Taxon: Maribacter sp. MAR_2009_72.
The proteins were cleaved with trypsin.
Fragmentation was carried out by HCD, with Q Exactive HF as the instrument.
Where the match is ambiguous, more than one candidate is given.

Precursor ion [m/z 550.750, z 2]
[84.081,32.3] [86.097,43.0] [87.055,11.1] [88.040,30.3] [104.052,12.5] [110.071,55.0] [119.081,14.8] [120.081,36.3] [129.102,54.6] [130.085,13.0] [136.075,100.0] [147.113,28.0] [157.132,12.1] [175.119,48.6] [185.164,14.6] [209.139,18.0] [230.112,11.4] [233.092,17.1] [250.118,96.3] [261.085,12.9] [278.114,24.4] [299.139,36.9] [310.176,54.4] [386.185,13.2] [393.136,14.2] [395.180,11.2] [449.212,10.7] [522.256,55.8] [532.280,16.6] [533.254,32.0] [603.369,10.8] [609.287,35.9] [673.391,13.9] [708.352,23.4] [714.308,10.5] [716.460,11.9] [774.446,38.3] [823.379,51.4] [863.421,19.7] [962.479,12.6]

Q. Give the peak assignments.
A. 147.11 [y1 +K], 310.18 [y2 +Y], 522.26 [y4 +PD], 609.29 [y5 +S], 708.35 [y6 +V], 823.38 [y7 +D], 278.11 [b2 +NY], 393.14 [b3 +D], 129.10 [y1-H2O], 130.09 [y1-NH3], 261.09 [b2-NH3], 87.06 [a1], 250.12 [a2], 84.08 [imm(K-NH3)], 88.04 [imm(D)], 136.08 [imm(Y)]

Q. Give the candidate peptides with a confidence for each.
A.
* NYDVSPDYK (99%)

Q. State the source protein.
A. Glutamate synthase (Ferredoxin) (SAMN05192545_0229, A0ABY0TZM4, Maribacter dokdonensis), residues 575 to 583 (shared; other genes: 1).

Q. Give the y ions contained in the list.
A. y1, y2, y4, y5, y6 and y7.

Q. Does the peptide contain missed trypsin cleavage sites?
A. None.

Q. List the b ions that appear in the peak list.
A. b2 and b3.